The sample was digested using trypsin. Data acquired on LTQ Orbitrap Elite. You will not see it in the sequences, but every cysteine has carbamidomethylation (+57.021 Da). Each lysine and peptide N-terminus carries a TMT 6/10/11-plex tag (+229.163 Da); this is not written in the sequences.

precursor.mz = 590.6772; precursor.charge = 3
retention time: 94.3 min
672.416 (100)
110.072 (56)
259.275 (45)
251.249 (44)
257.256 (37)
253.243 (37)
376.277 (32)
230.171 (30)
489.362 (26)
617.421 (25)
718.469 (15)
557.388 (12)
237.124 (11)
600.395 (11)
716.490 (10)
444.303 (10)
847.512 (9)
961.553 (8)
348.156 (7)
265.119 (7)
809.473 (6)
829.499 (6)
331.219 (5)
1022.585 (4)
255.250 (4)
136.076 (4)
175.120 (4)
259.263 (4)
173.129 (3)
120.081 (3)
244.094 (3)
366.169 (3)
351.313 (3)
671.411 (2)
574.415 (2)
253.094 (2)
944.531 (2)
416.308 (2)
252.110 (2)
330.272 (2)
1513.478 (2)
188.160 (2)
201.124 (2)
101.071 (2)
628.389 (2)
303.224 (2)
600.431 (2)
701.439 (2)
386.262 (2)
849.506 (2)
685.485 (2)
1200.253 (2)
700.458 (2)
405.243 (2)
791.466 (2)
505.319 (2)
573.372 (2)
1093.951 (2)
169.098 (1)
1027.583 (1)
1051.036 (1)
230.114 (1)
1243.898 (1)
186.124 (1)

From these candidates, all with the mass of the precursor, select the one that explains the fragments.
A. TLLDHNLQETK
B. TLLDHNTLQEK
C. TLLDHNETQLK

C
Matched b and y ions stand at 9 for A, 10 for B and 12 for C.

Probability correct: 0.99
Peak assignments:
- y1, 376.277
- y2, 489.362
- y3, 617.421
- y4, 718.469
- y5, 847.512
- y6, 961.553
- b1, 331.219
- b2, 444.303
- b3, 557.388
- b4, 672.416
- b5, 809.473
- b5²⁺, 405.243
- y3-NH3, 600.395
- y4-H2O, 700.458
- y4-NH3, 701.439
- y5-H2O, 829.499
- y6-NH3, 944.531
- b5-H2O, 791.466
- a1, 303.224
- a2, 416.308
- internal-TQ, 230.114
- internal-NE, 244.094
- internal-HN, 252.110
- internal-DH, 253.094
- imm. Q, 101.071
- imm. H, 110.072
- intact tag, 230.171